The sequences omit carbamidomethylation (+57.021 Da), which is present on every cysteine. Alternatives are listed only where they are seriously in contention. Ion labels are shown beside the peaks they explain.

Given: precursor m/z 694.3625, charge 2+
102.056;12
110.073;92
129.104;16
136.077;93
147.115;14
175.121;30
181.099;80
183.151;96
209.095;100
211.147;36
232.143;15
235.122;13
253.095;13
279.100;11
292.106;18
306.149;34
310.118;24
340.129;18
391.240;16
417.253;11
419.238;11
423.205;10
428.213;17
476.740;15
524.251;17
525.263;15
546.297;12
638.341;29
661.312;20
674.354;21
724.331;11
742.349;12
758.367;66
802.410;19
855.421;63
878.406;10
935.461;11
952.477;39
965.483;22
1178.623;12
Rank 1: no confident match
Neutral mass: 1386.710 Da

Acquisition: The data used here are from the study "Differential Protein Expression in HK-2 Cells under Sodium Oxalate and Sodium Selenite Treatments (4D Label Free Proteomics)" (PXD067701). Organism(s): Homo sapiens. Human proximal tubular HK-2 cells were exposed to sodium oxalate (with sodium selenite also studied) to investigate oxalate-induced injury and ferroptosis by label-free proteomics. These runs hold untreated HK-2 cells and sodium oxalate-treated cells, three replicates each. The peptides come from proteins digested with trypsin. MS2 spectra: HCD, acquired on Q Exactive.